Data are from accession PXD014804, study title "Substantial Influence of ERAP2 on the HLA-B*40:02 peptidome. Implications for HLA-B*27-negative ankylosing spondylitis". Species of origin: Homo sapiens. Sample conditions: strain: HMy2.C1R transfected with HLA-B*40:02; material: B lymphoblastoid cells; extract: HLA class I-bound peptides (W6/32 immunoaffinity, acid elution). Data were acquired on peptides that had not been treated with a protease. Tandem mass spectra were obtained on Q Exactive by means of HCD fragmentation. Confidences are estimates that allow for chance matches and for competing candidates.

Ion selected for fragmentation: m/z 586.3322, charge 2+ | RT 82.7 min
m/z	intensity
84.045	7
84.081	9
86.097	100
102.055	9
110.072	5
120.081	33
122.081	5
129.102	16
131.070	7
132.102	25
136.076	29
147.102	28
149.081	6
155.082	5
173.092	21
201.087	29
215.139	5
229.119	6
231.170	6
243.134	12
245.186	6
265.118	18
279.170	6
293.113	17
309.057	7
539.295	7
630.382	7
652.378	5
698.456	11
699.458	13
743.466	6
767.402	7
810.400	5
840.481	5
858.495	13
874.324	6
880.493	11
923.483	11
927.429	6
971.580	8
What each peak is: y1 +L 132.102, y5 630.382, y6 +I 743.466, y7 +D 858.495, y8 +I 971.580, b2 +AE 201.087, y2-H2O 243.134, y7-H2O 840.481, a2 173.092, ID internal 229.119, immonium E-H2O 84.045, immonium K-NH3 84.081, immonium L/I 86.097, immonium E 102.055
Candidate: AEIDIKLQEL
Estimated confidence: high
Not ruled out: none
PTMs: none
Elemental formula: C52H90N12O18
Calculated monoisotopic mass: 1170.6496 Da
Bond coverage: 5 of 9
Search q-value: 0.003
Species: Homo sapiens
Observed mass: 1170.650 Da
Order taken from the database: A1-E2, K6-E9